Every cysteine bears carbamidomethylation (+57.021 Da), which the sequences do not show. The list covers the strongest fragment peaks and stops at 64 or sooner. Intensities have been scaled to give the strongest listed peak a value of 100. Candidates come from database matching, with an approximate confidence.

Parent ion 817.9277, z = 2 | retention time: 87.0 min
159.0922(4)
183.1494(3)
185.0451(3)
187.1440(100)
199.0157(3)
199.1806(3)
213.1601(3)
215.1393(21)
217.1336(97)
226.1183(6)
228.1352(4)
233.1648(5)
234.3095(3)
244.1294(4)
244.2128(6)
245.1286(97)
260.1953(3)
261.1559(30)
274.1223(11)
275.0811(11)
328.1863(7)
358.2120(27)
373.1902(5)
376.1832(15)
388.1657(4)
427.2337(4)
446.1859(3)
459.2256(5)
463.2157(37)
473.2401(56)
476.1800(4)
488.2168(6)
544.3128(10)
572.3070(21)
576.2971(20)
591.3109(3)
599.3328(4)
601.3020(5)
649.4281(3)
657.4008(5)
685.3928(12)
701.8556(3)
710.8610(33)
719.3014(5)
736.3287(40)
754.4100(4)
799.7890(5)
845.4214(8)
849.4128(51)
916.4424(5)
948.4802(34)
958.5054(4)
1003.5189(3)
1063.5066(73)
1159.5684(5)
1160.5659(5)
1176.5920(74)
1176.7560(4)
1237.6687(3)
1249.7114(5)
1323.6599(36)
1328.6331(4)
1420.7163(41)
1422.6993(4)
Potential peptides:
- TLPFLDVLCISDNK [0.99]
Modified residues: only the fixed ones; Calculated monoisotopic mass: 1633.8385 Da; Mass error: +1.4 ppm
What each peak is: 187.1440 -> a2+ | 217.1336 -> internal-PF-CO | 245.1286 -> internal-PF | 1176.5920 -> y10+ | 1063.5066 -> y9+ | 473.2401 -> internal-PFLD | 849.4128 -> y7+ | 1420.7163 -> y12+ | 736.3287 -> y6+ | 463.2157 -> y4+ | 1323.6599 -> y11+ | 948.4802 -> y8+ | 710.8610 -> y12++ | 261.1559 -> y2+ | 358.2120 -> internal-LPF | 572.3070 -> internal-PFLDV | 215.1393 -> b2+ | 576.2971 -> y5+ | 376.1832 -> y3+ | 685.3928 -> internal-PFLDVL | 274.1223 -> internal-LC | 328.1863 -> internal-LDV | 488.2168 -> internal-DVLC | 1160.5659 -> y10-NH3+ isotope | 373.1902 -> internal-VLC | 719.3014 -> y6-NH3+ | 1159.5684 -> y10-NH3+ | 244.1294 -> y2-NH3+ | 476.1800 -> internal-CISD | 446.1859 -> y4-NH3+ | 701.8556 -> y12-H2O++ | 213.1601 -> internal-VL

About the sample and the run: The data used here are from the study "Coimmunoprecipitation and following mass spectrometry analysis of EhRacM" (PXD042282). Sample species: Entamoeba histolytica HM-1:IMSS. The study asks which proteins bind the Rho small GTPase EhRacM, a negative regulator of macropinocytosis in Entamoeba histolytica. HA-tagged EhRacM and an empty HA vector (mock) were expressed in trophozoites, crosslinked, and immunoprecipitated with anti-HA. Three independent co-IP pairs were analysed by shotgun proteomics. The sample: strain: HM-1:IMSS; material: trophozoites; genotype: HA-EhRacM overexpression; treatment: DSP crosslinking; medium: BIS medium; extract: anti-HA co-immunoprecipitation eluate. Proteins were proteolysed with trypsin. Instrument = Orbitrap Fusion Lumos.